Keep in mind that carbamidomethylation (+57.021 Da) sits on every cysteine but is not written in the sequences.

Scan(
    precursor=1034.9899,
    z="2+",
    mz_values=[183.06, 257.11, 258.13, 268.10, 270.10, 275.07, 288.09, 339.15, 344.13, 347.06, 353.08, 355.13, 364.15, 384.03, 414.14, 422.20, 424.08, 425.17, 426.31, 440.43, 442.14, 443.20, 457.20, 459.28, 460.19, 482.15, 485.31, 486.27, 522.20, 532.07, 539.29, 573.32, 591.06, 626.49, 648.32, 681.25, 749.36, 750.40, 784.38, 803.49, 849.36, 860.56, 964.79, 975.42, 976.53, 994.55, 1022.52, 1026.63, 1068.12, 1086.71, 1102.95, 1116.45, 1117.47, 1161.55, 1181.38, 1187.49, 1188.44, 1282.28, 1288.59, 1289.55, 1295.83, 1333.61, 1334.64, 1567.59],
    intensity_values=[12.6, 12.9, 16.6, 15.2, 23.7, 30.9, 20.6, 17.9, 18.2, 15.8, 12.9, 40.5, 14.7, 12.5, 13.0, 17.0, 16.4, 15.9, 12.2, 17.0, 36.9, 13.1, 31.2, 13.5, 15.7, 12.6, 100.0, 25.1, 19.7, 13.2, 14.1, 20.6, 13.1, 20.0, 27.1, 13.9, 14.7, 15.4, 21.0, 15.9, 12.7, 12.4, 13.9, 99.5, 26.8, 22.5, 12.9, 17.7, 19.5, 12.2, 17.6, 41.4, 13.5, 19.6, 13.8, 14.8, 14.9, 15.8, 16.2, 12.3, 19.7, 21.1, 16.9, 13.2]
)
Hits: {"AESITAYGDADPETYPLQK": "very strong, 99%"}
Elemental formula: C91H137N21O34
Mass error: +0.8 ppm
Matched intensity: 40%
Bond coverage: 10 of 18
Protein: Asparagine--tRNA ligase (asnS, Q112U9)
Residues: 92-110
Order taken from the database: A1-S3, I4-T5, G8-D9, A10-D11, P12-E13, P16-L17, Q18-K19
Annotation: 275.07 is y2+ | 485.31 is y4+ | 648.32 is y5+ | 749.36 is y6+ | 975.42 is y8+ | 1161.55 is y10+ | 1333.61 is y12+ | 784.38 is y14++ | 288.09 is b3+ | 573.32 is b6+ | 257.11 is y2-H2O+ | 258.13 is y2-NH3+ | 183.06 is b2-H2O+ | 270.10 is b3-H2O+ | 1567.59 is y14+ or b15-NH3+ | 486.27 is y4+ isotope | 976.53 is y8+ isotope | 1334.64 is y12+ isotope

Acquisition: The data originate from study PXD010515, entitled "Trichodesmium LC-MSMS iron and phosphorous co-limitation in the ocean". The sample comes from Trichodesmium erythraeum IMS101. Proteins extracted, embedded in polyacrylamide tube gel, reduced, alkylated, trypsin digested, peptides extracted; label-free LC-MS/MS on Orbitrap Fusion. Experimental condition: strain: IMS101. Proteins were cut into peptides with trypsin. The instrument used was Orbitrap Fusion. Fragment m/z values are accurate only to about 0.5.